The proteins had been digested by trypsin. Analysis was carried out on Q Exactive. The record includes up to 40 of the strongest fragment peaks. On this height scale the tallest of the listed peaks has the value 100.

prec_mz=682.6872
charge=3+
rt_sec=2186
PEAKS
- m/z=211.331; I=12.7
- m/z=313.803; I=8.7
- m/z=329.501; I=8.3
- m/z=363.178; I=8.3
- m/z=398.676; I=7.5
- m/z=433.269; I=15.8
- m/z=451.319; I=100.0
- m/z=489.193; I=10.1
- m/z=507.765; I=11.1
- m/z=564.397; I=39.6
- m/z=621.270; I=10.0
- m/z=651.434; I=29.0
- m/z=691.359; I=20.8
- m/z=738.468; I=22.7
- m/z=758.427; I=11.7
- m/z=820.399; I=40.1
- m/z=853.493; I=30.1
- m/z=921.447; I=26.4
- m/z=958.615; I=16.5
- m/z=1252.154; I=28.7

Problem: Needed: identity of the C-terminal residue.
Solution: K, lysine.

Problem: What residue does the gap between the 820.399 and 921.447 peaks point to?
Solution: The observed gap, 101.048, agrees with the residue mass of threonine (T), 101.048.

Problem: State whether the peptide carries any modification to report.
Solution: Yes, it carries a TMTpro tag on the N-terminus and a TMTpro tag on K13.

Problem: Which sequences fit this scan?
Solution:
1. (tmtpro)-QEEETSGQDSSLK(tmtpro) - 99%

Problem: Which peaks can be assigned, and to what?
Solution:
y(1) 451.32
b(4) 820.40
y(2) 564.40
y(5) 853.49
y(3) 651.43
b(5) 921.45
y(4) 738.47
b(3) 691.36
b(1) 433.27